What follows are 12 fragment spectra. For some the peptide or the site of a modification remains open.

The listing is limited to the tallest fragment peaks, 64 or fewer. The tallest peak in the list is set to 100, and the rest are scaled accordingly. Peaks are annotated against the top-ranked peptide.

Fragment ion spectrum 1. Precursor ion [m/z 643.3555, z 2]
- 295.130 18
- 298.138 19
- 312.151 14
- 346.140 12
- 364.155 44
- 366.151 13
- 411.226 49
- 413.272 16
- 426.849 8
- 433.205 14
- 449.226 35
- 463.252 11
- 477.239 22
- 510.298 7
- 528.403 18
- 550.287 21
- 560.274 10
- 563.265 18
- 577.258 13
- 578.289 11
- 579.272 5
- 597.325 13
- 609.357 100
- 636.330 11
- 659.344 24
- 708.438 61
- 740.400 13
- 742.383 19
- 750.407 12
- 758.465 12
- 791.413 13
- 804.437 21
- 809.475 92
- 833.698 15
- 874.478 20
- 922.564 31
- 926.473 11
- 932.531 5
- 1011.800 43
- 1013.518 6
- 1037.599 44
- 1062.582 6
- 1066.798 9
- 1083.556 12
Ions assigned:
510.298 y4
708.438 y6 +VV
809.475 y7 +T
922.564 y8 +L
1037.599 y9 +D
364.155 b3 +TFD
477.239 b4 +L
578.289 b5 +T
346.140 b3-H2O
560.274 b5-H2O
659.344 b6-H2O
Best match: TFDLTVVSYLK, probability 0.99
Theoretical neutral mass: 1284.6966 Da | Mass error: -0.1 ppm | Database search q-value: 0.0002 | From protein: Intermembrane lipid transfer protein VPS13C (VPS13C, Q709C8) | Stretches of unproven order: T1-F2, S8-K11

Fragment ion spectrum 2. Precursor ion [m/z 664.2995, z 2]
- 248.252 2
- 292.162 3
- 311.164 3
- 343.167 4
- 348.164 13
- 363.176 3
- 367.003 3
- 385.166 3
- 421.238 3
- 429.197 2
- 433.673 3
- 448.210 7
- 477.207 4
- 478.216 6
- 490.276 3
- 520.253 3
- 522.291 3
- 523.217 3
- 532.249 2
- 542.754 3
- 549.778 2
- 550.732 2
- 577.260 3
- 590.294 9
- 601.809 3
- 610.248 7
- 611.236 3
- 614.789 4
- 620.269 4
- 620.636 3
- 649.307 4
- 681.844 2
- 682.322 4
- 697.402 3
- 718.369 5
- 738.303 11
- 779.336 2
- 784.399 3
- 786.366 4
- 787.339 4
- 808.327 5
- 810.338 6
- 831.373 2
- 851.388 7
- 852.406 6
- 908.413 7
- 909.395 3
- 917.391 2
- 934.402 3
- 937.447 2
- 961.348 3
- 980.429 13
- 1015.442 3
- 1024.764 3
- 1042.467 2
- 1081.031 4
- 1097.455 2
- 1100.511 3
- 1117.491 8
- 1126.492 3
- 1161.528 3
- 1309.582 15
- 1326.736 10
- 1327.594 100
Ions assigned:
363.176 y3 +MGR
523.217 y4 +C[Carbamidomethyl]
610.248 y5 +S
738.303 y6 +Q
851.388 y7 +I
980.429 y8 +E
1117.491 y9 +H
348.164 b3 +[Gln->pyro-Glu]-QVH
477.207 b4 +E
590.294 b5 +I
550.732 y9-NH3^2+
1327.594 prec
Best match: [Gln->pyro-Glu]-QVHEIQSC[Carbamidomethyl]MGR, probability 0.99
Theoretical neutral mass: 1326.5809 Da | Mass error: +2.7 ppm | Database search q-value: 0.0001 | From protein: Golgi SNAP receptor complex member 2 (GOSR2, O14653) | Stretches of unproven order: Q1-V2, M9-R11

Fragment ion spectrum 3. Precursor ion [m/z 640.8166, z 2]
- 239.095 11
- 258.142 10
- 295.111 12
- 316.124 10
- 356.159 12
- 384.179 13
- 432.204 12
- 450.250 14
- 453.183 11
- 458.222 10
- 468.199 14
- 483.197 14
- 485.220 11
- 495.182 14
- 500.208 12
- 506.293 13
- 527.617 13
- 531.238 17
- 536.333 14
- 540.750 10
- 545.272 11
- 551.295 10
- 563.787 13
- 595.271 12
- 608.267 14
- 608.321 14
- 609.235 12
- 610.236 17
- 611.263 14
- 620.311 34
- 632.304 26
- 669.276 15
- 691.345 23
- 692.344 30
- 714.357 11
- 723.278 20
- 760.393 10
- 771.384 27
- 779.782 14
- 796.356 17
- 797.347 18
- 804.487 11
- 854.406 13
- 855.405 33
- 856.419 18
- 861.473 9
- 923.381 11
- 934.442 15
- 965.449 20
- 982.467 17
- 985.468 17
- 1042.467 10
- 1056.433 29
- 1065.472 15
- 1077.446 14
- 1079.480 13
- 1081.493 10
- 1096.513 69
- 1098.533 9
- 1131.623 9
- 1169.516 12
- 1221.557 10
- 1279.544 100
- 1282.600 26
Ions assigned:
620.311 y5
691.345 y6 +A
854.406 y7 +Y
982.467 y8 +Q
1096.513 y9 +N
965.449 y8-NH3
1079.480 y9-NH3
632.304 prec-NH3^2+
Best match: AINQYADMLNK, probability 0.99
Theoretical neutral mass: 1279.6231 Da | Mass error: -3.5 ppm | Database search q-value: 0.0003 | From protein: Dedicator of cytokinesis protein 1 (DOCK1, Q14185) | Stretches of unproven order: A1-I2, D7-K11

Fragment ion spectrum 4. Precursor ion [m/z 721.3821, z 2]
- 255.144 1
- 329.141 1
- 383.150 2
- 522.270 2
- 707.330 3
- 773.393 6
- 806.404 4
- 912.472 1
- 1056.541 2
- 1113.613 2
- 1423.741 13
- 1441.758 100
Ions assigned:
773.393 y7
1113.613 y10 +ALR
329.141 b3 +QAE
255.144 y2-NH3
912.472 y8-NH3
383.150 b4-NH3
1441.758 prec
Best match: QAEALRPFGEAPR, probability 0.60

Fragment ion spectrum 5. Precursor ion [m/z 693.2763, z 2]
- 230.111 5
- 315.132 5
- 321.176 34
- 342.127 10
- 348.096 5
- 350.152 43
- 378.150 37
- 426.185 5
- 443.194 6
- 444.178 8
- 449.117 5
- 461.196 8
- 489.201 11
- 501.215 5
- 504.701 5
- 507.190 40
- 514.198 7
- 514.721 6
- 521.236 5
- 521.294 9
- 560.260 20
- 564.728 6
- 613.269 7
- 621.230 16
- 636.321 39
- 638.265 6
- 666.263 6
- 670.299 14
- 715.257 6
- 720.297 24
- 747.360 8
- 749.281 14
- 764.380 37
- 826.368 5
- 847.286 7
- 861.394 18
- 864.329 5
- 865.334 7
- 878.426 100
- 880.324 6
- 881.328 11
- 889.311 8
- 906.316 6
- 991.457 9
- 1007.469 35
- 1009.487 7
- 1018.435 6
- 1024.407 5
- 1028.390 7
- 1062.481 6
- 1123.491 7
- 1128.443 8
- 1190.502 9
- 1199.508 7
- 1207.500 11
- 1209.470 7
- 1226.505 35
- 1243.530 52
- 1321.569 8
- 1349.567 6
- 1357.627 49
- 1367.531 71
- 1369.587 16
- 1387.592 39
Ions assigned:
560.260 y4
720.297 y5 +C[Carbamidomethyl]
880.324 y6 +C[Carbamidomethyl]
514.198 y7^2+ +F
1128.443 y8 +T
564.728 y8^2+
666.263 b5
342.127 b3-NH3
489.201 b4-NH3
906.316 b7-NH3
230.111 a2
638.265 a5
Best match: QETFC[Carbamidomethyl]C[Carbamidomethyl]PQC[Carbamidomethyl]R, probability 0.90
Theoretical neutral mass: 1384.5322 Da | Mass error: +4.2 ppm | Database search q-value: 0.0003 | From protein: E3 ubiquitin-protein ligase TRIM38 (TRIM38, O00635) | Stretches of unproven order: Q1-E2, P7-R10

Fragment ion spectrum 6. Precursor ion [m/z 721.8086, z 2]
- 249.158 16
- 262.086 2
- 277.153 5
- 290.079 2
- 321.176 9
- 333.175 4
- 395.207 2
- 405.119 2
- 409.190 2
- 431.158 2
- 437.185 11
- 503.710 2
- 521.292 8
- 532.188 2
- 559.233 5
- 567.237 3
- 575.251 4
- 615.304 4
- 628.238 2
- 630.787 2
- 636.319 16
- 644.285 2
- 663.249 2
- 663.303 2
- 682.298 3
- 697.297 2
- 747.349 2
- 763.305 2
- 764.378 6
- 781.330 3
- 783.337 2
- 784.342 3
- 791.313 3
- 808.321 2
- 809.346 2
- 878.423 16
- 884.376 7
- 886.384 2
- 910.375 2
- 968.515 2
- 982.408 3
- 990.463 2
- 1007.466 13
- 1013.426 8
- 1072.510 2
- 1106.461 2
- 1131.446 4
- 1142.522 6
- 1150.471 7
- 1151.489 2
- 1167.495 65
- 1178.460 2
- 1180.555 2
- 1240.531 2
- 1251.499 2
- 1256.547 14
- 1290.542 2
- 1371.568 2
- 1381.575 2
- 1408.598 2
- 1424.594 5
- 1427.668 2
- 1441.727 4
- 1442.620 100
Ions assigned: no assignments
Best match: unassigned

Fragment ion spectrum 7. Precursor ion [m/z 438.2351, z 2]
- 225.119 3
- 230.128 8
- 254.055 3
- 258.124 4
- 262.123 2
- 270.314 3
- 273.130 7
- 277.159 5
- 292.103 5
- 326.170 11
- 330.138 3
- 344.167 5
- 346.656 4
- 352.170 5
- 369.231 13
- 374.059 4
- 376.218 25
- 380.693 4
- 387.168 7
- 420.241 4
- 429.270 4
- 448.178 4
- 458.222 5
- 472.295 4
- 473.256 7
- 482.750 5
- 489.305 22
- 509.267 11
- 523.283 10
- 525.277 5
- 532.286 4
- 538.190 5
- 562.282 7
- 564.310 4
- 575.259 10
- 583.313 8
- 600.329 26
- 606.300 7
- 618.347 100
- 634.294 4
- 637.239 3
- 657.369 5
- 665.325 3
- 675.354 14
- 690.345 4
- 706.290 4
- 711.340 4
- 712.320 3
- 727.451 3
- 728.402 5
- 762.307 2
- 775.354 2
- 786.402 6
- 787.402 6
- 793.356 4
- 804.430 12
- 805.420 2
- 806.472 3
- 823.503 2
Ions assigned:
376.218 y3 +TQK
489.305 y4 +L
618.347 y5 +E
804.430 y6 +W
258.124 b2 +AW
387.168 b3 +E
600.329 y5-H2O
787.402 y6-NH3
711.340 b6-H2O
230.128 a2
Best match: AWELTQK, probability 0.55

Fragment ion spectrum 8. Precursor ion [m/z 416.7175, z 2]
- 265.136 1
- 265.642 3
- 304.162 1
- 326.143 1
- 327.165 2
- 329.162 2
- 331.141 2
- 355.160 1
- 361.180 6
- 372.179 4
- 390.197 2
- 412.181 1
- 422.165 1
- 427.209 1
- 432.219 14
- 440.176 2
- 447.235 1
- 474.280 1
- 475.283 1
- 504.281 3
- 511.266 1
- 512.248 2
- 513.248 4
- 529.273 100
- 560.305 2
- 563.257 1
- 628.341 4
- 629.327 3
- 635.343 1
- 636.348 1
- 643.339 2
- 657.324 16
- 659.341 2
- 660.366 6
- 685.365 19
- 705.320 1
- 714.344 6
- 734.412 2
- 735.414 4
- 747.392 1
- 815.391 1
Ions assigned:
361.180 y3 +EGR
432.219 y4 +A
529.273 y5 +P
265.136 y5^2+
628.341 y6 +V
685.365 y7 +G
304.162 b3 +FGV
511.266 y5-H2O
512.248 y5-NH3
355.160 int. PAEG
Best match: FGVPAEGR, probability 0.85
Theoretical neutral mass: 831.4239 Da | Mass error: -4.1 ppm | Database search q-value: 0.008 | From protein: Heat shock protein beta-8 (HSPB8, Q9UJY1) | Stretches of unproven order: E6-R8

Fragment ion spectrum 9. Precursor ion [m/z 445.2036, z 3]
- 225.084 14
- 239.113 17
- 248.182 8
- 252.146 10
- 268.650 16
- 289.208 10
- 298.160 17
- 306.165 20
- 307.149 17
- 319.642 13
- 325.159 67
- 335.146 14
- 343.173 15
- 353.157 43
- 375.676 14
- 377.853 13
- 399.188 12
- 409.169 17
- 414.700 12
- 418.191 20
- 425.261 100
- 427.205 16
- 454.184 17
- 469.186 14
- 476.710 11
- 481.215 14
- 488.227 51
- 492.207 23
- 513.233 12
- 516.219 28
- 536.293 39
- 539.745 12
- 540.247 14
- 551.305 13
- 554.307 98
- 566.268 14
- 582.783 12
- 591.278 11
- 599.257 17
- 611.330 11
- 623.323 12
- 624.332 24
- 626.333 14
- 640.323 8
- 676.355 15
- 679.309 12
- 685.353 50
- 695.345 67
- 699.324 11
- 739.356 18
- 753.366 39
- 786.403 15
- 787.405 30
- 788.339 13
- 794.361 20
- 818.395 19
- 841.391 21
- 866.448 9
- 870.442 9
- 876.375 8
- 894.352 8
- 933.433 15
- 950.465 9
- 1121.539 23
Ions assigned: no assignments
Best match: unidentified

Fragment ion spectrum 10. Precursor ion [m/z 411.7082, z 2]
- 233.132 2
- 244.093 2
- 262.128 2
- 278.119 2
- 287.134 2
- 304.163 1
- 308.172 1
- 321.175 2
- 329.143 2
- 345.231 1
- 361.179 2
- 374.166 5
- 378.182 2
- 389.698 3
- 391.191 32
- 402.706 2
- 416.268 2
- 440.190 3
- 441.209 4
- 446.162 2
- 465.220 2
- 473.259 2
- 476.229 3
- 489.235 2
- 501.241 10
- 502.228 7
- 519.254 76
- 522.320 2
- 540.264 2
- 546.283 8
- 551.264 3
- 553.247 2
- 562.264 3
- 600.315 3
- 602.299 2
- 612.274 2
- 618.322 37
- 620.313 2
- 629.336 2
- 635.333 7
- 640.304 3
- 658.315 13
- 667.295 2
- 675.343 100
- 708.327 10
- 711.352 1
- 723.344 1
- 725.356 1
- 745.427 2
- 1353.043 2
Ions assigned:
391.191 y3 +SER
618.322 y5 +VQ
675.343 y6 +G
304.163 b3 +FGV
519.254 b5 +QS
287.134 y2-NH3
374.166 y3-NH3
600.315 y5-H2O
658.315 y6-NH3
501.241 b5-H2O
502.228 b5-NH3
402.706 prec-H2O^2+
Best match: FGVQSER, probability 0.80; else FGVQTDR, probability 0.15
Another sequence also explains some of the peaks.

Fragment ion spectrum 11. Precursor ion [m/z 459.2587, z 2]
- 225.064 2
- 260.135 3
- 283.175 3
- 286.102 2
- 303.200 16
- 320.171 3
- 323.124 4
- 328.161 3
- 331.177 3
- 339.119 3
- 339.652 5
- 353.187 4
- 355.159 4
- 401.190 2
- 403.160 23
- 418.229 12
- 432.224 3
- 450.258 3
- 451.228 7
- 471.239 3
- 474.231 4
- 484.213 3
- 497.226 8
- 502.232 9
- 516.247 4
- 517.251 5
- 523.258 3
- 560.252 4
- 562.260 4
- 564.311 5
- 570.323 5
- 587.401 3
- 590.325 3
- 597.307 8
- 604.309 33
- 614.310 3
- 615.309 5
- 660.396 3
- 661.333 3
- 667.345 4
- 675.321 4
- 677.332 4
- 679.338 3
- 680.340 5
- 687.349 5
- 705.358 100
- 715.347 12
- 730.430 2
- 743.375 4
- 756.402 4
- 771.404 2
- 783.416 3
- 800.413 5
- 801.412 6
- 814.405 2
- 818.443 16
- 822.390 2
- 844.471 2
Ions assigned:
303.200 y3 +VGK
418.229 y4 +D
604.309 y5 +W
705.358 y6 +T
353.187 y6^2+
818.443 y7 +L
615.309 b5
771.404 b7 +VG
687.349 y6-H2O
801.412 y7-NH3
597.307 b5-H2O
450.258 prec-H2O^2+
403.160 int. TWD
502.232 int. TWDV
516.247 int. LTWD
Best match: VLTWDVGK, probability 0.95
Theoretical neutral mass: 916.5018 Da | Mass error: +1.1 ppm | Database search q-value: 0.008 | From protein: AP-3 complex subunit mu-1 (AP3M1, Q9Y2T2) | Stretches of unproven order: V6-G7

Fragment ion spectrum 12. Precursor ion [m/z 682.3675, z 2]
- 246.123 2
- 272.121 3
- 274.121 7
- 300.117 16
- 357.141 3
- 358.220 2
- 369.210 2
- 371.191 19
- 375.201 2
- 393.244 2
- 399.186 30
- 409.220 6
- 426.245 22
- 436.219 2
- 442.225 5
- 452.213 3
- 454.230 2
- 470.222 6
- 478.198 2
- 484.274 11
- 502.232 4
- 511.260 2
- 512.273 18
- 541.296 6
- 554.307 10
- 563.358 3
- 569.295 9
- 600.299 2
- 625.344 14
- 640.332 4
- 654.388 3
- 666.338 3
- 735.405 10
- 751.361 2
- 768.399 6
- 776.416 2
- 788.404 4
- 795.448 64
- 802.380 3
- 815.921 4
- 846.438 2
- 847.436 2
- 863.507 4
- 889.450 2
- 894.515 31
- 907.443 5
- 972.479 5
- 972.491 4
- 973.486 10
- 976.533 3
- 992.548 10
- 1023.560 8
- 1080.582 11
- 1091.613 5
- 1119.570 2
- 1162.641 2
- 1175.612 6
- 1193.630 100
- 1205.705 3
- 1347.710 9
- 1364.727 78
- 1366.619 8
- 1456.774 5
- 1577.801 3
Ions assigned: no assignments
Best match: no peptide assigned

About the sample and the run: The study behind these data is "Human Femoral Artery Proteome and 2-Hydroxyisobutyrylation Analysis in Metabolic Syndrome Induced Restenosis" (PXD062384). Sample species: Homo sapiens. Protein digestion was performed with trypsin. Instrument for these spectra: timsTOF Pro. These are deconvoluted peaks, so an ion of higher charge, the precursor included, can appear at its 1+ m/z.